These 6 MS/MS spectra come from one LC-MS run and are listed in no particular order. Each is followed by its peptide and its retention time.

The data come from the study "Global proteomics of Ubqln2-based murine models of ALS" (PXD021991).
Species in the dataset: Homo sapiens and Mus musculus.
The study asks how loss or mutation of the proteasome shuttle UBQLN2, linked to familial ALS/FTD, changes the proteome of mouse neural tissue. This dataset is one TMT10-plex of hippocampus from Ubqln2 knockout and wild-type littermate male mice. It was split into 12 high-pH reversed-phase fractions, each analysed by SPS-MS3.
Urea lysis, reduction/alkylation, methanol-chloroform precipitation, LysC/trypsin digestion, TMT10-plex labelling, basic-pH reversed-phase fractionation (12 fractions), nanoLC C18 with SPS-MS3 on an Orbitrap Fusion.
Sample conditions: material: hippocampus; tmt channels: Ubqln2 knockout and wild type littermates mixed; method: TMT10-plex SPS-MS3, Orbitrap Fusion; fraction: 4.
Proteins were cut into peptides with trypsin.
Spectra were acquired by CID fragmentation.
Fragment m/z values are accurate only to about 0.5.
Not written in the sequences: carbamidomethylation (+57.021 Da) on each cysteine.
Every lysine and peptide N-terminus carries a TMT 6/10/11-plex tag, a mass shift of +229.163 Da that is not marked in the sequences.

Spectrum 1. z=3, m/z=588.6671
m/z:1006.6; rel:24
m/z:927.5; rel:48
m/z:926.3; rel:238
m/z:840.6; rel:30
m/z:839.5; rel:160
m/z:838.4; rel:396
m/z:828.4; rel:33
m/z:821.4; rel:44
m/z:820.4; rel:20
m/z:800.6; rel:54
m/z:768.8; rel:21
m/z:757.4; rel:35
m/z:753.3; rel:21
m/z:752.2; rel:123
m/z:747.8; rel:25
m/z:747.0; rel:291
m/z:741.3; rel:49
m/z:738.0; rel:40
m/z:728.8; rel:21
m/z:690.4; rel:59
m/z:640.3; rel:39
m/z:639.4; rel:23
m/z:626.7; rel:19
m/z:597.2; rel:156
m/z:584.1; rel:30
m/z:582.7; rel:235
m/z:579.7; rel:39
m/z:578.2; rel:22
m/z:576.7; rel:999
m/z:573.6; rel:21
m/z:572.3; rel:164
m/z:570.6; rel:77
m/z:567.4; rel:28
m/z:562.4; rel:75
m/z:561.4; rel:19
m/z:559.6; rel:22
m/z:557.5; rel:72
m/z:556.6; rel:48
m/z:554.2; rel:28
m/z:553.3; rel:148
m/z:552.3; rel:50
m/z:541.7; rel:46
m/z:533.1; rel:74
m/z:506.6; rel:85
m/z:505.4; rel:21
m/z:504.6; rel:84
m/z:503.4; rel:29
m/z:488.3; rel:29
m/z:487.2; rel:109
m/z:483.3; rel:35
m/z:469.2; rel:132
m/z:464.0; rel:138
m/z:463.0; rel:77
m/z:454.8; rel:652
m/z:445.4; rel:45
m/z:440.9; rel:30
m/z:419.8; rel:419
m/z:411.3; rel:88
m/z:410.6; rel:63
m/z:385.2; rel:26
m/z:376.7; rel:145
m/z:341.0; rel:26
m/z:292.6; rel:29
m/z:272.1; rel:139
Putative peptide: GSLPPASSPTSPALPR - near certain
Ion assignments: [(272.1, "y2"), (385.2, "y3"), (553.3, "y5"), (640.3, "y6"), (741.3, "y7"), (838.4, "y8"), (419.8, "y8^2"), (506.6, "y10^2"), (639.4, "y13^2"), (487.2, "b3"), (752.2, "b6"), (376.7, "b6^2"), (926.3, "b8"), (464.0, "b8^2"), (747.0, "b14^2"), (469.2, "b3-H2O"), (454.8, "b8-H2O^2"), (597.2, "b11-H2O^2"), (582.7, "precursor-H2O^3"), (488.3, "b3+i"), (554.2, "y5+i"), (753.3, "b6+i"), (927.5, "b8+i")]
Eluted at 83.3 min

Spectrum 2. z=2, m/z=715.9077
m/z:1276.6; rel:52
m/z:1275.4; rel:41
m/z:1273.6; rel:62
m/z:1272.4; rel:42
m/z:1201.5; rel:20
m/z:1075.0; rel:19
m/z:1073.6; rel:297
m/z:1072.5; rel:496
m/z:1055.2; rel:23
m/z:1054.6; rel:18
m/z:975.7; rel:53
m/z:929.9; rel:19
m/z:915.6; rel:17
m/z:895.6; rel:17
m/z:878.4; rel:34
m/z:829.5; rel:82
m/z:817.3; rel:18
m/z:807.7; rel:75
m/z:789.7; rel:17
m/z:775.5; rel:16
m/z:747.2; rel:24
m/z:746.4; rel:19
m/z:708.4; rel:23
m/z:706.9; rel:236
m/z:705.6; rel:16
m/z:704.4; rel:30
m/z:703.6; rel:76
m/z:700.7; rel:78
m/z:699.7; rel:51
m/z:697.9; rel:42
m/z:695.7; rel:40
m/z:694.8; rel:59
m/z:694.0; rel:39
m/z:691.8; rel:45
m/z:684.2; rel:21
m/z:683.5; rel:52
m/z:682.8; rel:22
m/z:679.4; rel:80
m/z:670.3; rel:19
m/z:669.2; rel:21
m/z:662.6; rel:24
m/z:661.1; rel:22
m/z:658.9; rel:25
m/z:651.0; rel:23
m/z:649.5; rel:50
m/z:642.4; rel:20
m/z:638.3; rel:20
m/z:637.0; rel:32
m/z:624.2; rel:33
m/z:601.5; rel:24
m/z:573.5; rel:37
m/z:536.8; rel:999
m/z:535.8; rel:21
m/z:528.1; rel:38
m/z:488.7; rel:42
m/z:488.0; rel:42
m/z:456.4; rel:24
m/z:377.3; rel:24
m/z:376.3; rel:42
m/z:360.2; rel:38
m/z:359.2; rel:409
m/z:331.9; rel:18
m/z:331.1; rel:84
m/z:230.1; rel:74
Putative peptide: EPPATGLCK - near certain
Ion assignments: [(376.3, "y1"), (649.5, "y3"), (807.7, "y5"), (975.7, "y7"), (1072.5, "y8"), (359.2, "b1"), (456.4, "b2"), (895.6, "b7"), (331.1, "a1"), (536.8, "y8^2 or y2"), (706.9, "precursor-H2O^2"), (360.2, "b1+i"), (1073.6, "y8+i")]
Eluted at 58.8 min

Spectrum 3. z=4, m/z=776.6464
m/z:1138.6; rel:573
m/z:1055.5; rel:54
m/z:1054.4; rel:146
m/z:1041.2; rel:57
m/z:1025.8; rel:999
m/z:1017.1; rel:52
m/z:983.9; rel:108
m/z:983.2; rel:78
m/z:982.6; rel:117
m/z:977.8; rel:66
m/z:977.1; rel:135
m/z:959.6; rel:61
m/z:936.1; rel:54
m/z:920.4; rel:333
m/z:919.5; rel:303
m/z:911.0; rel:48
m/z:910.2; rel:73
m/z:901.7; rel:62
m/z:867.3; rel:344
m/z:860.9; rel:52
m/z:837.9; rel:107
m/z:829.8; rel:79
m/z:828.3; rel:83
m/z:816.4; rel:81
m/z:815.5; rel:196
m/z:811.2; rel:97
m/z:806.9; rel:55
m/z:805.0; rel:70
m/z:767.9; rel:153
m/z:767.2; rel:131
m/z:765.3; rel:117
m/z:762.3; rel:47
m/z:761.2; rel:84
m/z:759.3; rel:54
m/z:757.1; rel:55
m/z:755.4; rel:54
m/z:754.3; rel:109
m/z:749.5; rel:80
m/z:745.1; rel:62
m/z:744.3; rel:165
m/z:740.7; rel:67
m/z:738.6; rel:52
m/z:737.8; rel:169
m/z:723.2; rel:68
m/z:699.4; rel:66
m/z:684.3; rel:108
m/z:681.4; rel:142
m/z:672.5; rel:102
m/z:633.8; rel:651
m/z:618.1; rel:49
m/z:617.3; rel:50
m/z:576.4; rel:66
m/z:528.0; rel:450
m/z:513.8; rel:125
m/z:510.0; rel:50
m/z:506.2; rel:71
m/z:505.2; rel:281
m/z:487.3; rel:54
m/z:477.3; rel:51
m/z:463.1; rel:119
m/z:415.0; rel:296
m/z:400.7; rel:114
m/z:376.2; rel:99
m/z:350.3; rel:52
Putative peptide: RPSEEPEPDYEAIQTLNREDEK - near certain
Ion assignments: [(376.2, "y1"), (505.2, "y2"), (749.5, "y4"), (737.8, "y10^2"), (837.9, "y12^2"), (919.5, "y13^2"), (977.1, "y14^2"), (1025.8, "y15^2"), (684.3, "y15^3"), (1138.6, "y17^2"), (699.4, "b4"), (350.3, "b4^2"), (828.3, "b5"), (415.0, "b5^2"), (463.1, "b6^2"), (1054.4, "b7"), (528.0, "b7^2"), (576.4, "b8^2"), (633.8, "b9^2"), (815.5, "b12^2"), (936.1, "b14^2"), (867.3, "b20^3"), (487.3, "y2-H2O"), (681.4, "b4-H2O or y9^2"), (506.2, "y2+i"), (1055.5, "b7+i")]
Eluted at 90.7 min

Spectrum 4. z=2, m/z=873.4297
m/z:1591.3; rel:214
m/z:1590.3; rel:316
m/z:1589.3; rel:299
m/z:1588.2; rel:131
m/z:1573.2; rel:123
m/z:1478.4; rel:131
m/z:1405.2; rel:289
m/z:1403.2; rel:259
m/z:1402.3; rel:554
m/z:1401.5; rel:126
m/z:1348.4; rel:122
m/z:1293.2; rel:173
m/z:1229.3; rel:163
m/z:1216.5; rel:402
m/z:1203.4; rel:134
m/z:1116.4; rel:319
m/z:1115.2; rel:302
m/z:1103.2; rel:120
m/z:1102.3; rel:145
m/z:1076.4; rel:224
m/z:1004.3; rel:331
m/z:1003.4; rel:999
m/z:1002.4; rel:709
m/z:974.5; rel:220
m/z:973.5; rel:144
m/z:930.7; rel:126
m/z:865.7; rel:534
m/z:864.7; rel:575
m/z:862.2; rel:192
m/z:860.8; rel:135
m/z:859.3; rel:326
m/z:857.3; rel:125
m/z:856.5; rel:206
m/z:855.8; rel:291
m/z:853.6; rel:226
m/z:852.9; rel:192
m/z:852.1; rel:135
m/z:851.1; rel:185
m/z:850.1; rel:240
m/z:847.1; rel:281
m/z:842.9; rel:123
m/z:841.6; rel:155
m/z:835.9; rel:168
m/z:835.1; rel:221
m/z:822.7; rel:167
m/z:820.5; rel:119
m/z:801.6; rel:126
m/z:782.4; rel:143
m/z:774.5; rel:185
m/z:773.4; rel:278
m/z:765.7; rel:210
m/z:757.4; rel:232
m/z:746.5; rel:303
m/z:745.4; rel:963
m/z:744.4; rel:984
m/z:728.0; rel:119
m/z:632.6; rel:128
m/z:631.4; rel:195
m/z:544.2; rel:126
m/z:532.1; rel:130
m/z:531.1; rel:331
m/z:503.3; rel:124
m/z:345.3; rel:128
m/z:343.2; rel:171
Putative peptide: DGELENDISGPSAGR - near certain
Ion assignments: [(544.2, "y6"), (631.4, "y7"), (744.4, "y8"), (859.3, "y9"), (973.5, "y10"), (1102.3, "y11"), (1401.5, "y14"), (345.3, "b1"), (531.1, "b3"), (773.4, "b5"), (1002.4, "b7"), (1115.2, "b8"), (503.3, "a3"), (864.7, "precursor-H2O^2"), (532.1, "b3+i"), (1103.2, "y11+i")]
Eluted at 53.3 min

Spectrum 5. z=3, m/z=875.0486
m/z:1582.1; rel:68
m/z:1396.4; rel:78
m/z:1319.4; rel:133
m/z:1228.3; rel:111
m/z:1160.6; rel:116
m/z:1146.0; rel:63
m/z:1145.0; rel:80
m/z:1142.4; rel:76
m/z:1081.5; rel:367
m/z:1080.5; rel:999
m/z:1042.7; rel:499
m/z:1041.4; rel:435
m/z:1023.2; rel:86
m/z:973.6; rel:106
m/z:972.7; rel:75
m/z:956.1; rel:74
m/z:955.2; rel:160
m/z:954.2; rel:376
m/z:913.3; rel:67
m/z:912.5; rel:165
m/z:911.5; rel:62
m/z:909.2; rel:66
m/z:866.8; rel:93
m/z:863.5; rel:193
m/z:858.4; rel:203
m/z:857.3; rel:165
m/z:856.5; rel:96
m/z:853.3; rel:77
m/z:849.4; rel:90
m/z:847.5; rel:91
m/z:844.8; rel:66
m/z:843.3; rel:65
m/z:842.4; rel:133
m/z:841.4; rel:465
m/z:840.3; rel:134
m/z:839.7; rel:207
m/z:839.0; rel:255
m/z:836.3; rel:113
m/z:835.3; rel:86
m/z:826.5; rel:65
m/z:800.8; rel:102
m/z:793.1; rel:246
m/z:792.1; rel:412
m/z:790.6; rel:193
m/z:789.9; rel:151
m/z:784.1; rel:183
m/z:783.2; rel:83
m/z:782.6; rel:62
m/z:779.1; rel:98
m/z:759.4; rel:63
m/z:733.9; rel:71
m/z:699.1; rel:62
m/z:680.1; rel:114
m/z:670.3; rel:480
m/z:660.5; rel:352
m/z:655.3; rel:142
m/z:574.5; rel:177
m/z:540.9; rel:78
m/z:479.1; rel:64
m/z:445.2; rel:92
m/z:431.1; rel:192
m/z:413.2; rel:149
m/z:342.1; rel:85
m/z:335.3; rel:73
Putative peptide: SQPLEQEPEECINCTDECR - near certain
Ion assignments: [(335.3, "y2"), (680.1, "y5"), (840.3, "y6"), (954.2, "y7"), (792.1, "y12^2"), (856.5, "y13^2"), (445.2, "b2"), (655.3, "b4"), (912.5, "b6"), (779.1, "b11^2"), (835.3, "b12^2"), (1023.2, "b15^2"), (1080.5, "b16^2"), (826.5, "b12-H2O^2"), (783.2, "y12-NH3^2 or y12-H2O^2"), (1041.4, "b7 or y16^2"), (913.3, "b6+i"), (955.2, "y7+i")]
Eluted at 63.4 min

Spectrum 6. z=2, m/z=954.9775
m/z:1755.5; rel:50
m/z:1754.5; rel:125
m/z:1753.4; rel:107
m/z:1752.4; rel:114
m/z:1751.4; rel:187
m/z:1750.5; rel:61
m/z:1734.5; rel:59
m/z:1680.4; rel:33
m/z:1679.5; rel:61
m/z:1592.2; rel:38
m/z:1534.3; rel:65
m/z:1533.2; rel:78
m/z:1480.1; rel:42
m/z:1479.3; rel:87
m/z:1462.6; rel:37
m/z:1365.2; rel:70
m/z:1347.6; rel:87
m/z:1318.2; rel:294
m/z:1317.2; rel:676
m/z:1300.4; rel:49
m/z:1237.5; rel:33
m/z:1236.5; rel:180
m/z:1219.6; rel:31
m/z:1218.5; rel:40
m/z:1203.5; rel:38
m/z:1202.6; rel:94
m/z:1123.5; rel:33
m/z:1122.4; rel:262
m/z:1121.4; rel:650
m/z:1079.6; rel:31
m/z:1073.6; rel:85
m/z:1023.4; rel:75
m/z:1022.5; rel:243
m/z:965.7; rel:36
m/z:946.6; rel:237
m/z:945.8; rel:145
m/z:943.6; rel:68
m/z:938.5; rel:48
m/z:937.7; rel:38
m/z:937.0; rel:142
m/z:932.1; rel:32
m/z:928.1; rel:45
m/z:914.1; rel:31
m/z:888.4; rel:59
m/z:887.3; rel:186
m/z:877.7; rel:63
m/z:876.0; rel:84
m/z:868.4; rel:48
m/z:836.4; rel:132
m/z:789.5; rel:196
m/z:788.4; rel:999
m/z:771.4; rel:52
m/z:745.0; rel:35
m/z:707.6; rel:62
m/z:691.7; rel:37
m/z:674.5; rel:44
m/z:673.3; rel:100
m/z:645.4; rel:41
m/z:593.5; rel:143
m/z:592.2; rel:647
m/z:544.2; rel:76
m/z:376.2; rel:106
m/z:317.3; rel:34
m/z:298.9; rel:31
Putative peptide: SLNEDVGEEDSEK - near certain
Ion assignments: [(376.2, "y1"), (592.2, "y3"), (836.4, "y5"), (1022.5, "y7"), (1121.4, "y8"), (1236.5, "y9"), (317.3, "b1"), (544.2, "b3"), (673.3, "b4"), (788.4, "b5"), (887.3, "b6"), (1073.6, "b8"), (1202.6, "b9"), (1317.2, "b10"), (1218.5, "y9-H2O"), (1347.6, "y10-H2O"), (1462.6, "y11-NH3"), (771.4, "b5-NH3"), (1300.4, "b10-NH3"), (645.4, "a4"), (945.8, "precursor-H2O^2"), (674.5, "b4+i"), (789.5, "b5+i"), (888.4, "b6+i"), (1023.4, "y7+i"), (1122.4, "y8+i"), (1203.5, "b9+i"), (1237.5, "y9+i"), (1318.2, "b10+i")]
Eluted at 53.5 min